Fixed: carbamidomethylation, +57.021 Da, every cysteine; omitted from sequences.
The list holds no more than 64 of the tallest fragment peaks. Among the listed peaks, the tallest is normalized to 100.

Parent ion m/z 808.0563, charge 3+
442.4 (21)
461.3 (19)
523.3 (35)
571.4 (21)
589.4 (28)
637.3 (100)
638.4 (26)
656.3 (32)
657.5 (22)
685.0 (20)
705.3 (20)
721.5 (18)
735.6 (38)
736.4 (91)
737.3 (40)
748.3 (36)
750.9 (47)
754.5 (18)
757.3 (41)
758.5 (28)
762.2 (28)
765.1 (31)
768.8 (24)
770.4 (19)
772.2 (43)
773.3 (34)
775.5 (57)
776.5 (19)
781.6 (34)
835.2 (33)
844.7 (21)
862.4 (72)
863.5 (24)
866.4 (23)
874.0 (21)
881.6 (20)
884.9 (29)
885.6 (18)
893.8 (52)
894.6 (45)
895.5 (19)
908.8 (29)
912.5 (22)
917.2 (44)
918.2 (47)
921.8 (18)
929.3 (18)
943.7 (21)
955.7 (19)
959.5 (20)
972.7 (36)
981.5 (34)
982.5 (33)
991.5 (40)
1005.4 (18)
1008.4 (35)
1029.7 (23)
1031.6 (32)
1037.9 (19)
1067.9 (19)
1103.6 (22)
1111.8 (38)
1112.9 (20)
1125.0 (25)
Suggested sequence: TVFIQWFNQSYNSAVNYANR (0.99)
Mods: none
Chemical formula: C111H156N30O32
Theoretical neutral mass: 2421.1502 Da
Precursor error: -1.3 ppm
Cleavages seen: 11 of 19
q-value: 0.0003
Order not shown by the fragments: T1-V2, N8-Y11, S13-A14, Y17-R20
What each peak is:
b4: 461.3
y4: 523.3
b5: 589.4
y5: 637.3
y5 13C: 638.4
y6: 736.4
y6 13C: 737.3
y13²⁺: 750.9
b12²⁺: 765.1
b6: 775.5
b6 13C: 776.5
b15²⁺: 893.8
y16²⁺: 981.5
y9: 1008.4
y17²⁺: 1037.9
y18²⁺: 1111.8

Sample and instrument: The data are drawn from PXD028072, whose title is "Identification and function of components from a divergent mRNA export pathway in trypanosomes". Species sampled: Trypanosoma cruzi Dm28c. Recorded for this sample: strain: Dm28c; genotype: wild type. Digest: trypsin. Measurements were performed with LTQ Orbitrap XL ETD as the instrument. Fragment m/z values are accurate only to about 0.5.